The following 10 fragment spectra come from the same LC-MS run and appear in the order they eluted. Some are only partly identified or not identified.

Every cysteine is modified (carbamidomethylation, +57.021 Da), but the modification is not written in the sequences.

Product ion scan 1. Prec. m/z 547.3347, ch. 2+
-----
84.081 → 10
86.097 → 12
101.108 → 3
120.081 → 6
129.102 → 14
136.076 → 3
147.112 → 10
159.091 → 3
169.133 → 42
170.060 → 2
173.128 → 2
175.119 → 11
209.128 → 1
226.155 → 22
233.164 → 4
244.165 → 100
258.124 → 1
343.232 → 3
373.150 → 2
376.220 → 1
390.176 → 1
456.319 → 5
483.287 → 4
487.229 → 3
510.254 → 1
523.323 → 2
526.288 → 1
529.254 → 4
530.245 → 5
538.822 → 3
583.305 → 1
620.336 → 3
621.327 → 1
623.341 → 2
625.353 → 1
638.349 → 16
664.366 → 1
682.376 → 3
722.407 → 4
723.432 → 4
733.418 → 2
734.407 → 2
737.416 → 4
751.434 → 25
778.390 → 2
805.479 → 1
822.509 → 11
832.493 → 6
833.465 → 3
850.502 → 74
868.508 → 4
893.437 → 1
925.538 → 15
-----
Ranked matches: no peptide assigned
Observed mass: 1092.655 Da

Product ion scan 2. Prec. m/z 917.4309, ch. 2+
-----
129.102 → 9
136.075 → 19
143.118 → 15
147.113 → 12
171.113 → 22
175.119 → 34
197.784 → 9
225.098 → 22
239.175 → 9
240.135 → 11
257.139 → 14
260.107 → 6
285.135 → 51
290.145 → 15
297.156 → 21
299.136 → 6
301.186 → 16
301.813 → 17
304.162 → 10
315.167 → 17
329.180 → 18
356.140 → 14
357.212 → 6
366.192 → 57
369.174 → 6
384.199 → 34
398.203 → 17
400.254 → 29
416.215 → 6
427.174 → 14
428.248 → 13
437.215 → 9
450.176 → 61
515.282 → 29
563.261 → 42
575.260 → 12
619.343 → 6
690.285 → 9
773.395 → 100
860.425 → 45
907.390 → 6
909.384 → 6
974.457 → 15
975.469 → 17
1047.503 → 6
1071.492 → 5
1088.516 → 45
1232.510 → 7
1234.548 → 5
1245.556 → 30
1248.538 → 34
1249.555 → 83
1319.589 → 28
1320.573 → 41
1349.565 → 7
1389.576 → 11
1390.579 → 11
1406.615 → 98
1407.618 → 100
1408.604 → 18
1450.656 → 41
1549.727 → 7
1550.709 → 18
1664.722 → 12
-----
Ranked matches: unidentified
Observed mass: 1832.847 Da

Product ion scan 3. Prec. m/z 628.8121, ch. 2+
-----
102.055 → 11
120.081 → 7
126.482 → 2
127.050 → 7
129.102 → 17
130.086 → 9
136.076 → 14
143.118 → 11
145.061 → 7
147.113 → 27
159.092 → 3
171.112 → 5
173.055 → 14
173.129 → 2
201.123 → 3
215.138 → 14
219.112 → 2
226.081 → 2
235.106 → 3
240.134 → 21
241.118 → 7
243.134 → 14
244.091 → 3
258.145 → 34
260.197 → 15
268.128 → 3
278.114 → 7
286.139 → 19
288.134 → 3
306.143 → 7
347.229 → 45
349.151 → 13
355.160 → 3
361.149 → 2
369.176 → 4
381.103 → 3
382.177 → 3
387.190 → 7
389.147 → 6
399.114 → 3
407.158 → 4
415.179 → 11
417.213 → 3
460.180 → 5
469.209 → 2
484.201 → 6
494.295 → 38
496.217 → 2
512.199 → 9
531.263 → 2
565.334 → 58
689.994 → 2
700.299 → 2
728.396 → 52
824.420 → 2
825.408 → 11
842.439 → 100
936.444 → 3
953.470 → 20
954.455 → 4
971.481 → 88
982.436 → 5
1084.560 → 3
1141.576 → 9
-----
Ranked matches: no reliable match
Observed mass: 1255.610 Da

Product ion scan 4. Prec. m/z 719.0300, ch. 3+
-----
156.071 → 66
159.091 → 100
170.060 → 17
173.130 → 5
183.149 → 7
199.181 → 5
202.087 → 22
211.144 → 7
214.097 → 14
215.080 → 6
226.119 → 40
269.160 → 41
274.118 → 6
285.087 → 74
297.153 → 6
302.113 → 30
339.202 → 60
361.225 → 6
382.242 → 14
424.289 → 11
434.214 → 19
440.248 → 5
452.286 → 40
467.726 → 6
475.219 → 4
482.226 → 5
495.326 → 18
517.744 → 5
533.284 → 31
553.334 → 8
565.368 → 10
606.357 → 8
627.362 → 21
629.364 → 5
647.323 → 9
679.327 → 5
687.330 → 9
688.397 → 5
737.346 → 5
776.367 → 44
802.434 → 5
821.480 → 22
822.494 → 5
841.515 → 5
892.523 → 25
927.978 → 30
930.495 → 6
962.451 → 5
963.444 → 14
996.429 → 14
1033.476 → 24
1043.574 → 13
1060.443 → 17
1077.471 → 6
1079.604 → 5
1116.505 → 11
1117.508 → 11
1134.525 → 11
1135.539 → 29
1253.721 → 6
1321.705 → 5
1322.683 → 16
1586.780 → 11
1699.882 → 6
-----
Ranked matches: unknown
Observed mass: 2154.068 Da

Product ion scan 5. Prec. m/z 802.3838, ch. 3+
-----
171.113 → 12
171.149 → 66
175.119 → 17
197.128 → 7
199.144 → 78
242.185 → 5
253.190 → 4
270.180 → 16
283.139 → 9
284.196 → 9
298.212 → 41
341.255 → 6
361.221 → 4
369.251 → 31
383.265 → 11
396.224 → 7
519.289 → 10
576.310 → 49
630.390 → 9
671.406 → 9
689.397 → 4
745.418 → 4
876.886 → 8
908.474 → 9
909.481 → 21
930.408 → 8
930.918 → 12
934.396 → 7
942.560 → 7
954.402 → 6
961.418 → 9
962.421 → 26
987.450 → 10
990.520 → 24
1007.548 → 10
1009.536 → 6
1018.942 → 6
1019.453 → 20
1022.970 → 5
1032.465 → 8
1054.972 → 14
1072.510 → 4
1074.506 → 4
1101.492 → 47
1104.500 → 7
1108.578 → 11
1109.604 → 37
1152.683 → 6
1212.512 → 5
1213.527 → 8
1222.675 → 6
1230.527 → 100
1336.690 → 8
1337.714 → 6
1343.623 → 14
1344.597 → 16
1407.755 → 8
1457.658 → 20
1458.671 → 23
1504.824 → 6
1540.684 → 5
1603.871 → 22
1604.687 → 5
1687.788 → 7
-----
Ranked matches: none found
Observed mass: 2404.130 Da

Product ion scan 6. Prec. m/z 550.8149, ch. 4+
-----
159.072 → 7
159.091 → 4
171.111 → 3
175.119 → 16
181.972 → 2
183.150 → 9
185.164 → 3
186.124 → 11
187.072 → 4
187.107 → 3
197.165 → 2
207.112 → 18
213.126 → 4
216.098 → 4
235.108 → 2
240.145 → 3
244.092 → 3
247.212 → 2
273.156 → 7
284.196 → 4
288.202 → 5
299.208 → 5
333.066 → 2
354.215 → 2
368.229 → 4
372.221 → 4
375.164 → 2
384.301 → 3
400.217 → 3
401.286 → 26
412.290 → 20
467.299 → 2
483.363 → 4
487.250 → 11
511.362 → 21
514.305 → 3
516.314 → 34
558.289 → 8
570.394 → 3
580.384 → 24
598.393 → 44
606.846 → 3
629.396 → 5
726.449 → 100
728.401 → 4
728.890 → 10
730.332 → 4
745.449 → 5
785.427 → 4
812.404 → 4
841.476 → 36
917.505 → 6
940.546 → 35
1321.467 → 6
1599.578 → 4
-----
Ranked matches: none found
Observed mass: 2199.230 Da

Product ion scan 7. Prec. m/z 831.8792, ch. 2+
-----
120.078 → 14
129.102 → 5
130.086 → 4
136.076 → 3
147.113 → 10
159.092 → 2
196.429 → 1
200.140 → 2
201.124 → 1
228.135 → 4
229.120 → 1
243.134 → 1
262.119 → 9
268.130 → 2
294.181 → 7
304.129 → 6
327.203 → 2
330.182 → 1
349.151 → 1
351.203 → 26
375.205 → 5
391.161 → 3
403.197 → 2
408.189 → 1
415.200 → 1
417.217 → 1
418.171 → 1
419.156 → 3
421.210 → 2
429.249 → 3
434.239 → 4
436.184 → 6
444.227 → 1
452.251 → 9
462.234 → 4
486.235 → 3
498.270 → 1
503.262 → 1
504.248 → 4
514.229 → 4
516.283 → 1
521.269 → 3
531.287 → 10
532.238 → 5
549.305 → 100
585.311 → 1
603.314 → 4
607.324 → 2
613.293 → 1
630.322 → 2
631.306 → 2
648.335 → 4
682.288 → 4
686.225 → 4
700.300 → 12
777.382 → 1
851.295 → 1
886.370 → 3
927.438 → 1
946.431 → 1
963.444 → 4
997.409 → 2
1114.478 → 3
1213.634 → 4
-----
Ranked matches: no peptide assigned
Observed mass: 1661.744 Da

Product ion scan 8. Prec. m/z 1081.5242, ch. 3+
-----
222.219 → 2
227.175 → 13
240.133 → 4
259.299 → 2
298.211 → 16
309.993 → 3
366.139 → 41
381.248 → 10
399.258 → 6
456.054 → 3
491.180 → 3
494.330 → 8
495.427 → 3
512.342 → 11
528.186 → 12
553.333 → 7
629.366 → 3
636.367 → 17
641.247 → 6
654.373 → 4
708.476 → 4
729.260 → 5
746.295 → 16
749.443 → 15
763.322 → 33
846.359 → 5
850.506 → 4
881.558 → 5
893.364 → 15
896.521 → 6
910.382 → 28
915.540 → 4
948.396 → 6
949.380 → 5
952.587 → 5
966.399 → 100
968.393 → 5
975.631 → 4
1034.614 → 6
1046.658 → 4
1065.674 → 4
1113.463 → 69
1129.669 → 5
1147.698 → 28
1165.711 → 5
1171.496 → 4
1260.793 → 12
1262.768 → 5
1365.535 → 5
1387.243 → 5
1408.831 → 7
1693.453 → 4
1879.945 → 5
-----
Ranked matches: unassigned
Observed mass: 3241.551 Da

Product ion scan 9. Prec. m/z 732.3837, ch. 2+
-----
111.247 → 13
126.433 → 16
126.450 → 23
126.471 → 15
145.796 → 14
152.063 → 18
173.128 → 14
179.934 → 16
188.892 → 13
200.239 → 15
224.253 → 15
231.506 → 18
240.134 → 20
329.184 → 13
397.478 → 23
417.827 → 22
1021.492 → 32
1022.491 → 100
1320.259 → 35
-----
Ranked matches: no confident match
Observed mass: 1462.753 Da

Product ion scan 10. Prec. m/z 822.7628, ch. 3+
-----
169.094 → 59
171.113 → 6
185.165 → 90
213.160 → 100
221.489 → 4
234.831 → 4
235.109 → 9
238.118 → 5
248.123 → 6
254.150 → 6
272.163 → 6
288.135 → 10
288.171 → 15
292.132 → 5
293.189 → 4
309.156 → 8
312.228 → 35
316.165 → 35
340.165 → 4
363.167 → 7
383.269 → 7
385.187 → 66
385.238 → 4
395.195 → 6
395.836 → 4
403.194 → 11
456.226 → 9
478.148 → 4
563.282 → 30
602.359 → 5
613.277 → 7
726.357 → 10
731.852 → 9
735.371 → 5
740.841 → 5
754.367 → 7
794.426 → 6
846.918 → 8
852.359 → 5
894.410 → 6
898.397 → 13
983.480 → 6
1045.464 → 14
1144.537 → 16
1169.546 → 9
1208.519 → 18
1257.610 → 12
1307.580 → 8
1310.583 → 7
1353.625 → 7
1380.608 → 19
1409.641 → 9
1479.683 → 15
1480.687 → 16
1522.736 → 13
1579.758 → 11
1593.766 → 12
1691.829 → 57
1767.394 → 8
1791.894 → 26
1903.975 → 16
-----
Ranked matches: none found
Observed mass: 2465.267 Da

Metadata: The sample was sourced from Sordaria macrospora. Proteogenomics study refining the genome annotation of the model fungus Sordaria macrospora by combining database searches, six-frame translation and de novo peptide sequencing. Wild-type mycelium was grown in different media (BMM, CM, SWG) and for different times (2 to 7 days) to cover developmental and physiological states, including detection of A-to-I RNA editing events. Recorded for this sample: strain: R19027 (wild type); genotype: wild type; genome: PRJNA391581; material: mycelium; time: 7 days; medium: BMM liquid medium; method: trypsin digestion, pH 8. The protein sample was treated with trypsin for digestion.